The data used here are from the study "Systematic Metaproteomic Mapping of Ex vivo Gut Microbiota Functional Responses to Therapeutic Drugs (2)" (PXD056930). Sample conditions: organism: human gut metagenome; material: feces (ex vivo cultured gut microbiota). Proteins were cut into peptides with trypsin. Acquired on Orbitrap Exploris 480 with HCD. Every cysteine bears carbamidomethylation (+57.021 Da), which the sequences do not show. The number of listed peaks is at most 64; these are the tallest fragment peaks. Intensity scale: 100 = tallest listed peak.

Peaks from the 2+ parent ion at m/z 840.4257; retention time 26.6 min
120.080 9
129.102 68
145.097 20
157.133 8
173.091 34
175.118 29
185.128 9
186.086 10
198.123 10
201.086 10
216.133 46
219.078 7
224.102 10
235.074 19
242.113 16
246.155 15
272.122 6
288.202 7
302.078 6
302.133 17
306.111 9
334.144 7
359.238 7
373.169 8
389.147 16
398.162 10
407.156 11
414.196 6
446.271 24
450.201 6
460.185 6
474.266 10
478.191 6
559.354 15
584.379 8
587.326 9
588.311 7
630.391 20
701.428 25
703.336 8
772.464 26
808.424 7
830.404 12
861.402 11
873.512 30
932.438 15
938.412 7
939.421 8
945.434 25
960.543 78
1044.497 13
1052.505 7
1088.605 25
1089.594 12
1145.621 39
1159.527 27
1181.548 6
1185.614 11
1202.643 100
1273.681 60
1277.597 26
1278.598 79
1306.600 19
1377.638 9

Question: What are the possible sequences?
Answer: ATSM[Oxidation]AGGQSTAAALSLAR
ID confidence: secure, 99%
Other possibilities: none

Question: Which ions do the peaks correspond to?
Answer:
m/z 175.118: y1 +R
m/z 246.155: y2 +A
m/z 359.238: y3 +L
m/z 446.271: y4 +S
m/z 559.354: y5 +L
m/z 630.391: y6 +A
m/z 701.428: y7 +A
m/z 772.464: y8 +A
m/z 873.512: y9 +T
m/z 960.543: y10 +S
m/z 1088.605: y11 +Q
m/z 1145.621: y12 +G
m/z 1202.643: y13 +G
m/z 1273.681: y14 +A
m/z 173.091: b2 +AT
m/z 407.156: b4 +SM[Oxidation]
m/z 478.191: b5 +A
m/z 1185.614: y13-NH3
m/z 242.113: b3-H2O
m/z 389.147: b4-H2O
m/z 414.196: b5-CH4SO
m/z 460.185: b5-H2O
m/z 145.097: a2
m/z 450.201: a5
m/z 808.424: prec-CH4SO^2
m/z 157.133: int(AL-CO)
m/z 185.128: int(AL)
m/z 186.086: int(GQ)
m/z 219.078: int(M[Oxidation]A)
m/z 235.074: int(SM[Oxidation])
m/z 306.111: int(SM[Oxidation]A)
Probably mixed in: TAEAFDVDQDNINAR [z=2] - b3 302.133, b4 373.169, y5 587.326, y7 830.404, y8 945.434, y9 1044.497, y10 1159.527, y11 1306.600, y12 1377.638